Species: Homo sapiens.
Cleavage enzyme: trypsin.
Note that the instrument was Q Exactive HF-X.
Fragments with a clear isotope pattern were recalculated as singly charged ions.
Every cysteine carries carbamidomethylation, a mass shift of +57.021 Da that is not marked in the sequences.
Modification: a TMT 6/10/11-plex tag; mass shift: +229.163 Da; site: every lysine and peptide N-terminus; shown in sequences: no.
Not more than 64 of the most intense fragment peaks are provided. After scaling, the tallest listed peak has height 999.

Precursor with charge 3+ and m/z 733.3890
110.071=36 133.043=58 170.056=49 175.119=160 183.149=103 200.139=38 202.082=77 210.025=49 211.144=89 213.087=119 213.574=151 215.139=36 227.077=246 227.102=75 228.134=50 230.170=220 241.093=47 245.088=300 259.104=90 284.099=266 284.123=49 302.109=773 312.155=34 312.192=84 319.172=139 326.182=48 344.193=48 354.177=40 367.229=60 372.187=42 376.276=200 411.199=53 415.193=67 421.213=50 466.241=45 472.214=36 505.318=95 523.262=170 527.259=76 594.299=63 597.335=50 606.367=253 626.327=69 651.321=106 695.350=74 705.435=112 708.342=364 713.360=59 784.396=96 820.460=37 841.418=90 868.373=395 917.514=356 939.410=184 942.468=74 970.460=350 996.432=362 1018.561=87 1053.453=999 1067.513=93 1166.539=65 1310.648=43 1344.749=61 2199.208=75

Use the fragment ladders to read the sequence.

The precursor at m/z 733.3890 with charge 3+ has a neutral mass of 2197.145 Da.

From the C-terminus, the y series, with water plus one proton (19.018) as its origin:
y1 376.276: +357.258 = K(+229.16)
y2 505.318: +129.042 = E
y3 606.367: +101.049 = T
y4 705.435: +99.068 = V
y5 820.460: +115.025 = D
y6 917.514: +97.054 = P
y7 1018.561: +101.047 = T
Beyond the last y ion, up to the whole peptide (MH+): 1179.59 = residues not identified by this step

The b ions, taken from the N-terminus, build up from a proton (1.007):
b1 367.229: +366.222 = H with the terminal +229.16
b2 527.259: +160.030 = C(+57.02)
b3 626.327: +99.068 = V
b4 713.360: +87.033 = S
b5 784.396: +71.036 = A
b6 841.418: +57.022 = G
b7 970.460: +129.042 = E
b8 1067.513: +97.053 = P

Between the cleavages of b 1067.513 and y 1018.561, by the precursor mass: 113.09 = L/I

Peptide matched to the spectrum: HCVSAGEPITPDVTEK, computed mass 2197.145 Da. Caveat: nothing in these steps tells L from I.

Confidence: secure, 99%
What each peak is: 376.276 (y1) | 505.318 (y2) | 606.367 (y3) | 705.435 (y4) | 820.460 (y5) | 917.514 (y6) | 1018.561 (y7) | 367.229 (b1) | 527.259 (b2) | 626.327 (b3) | 713.360 (b4) | 784.396 (b5) | 841.418 (b6) | 421.213 (b6²⁺) | 970.460 (b7) | 1067.513 (b8) | 695.350 (b4-H2O) | 942.468 (a7) | 284.123 (int GEP) | 312.155 (int PDV) | 312.192 (int PIT) | 110.071 (imm. H) | 133.043 (imm. C(cam)) | 230.170 (intact tag)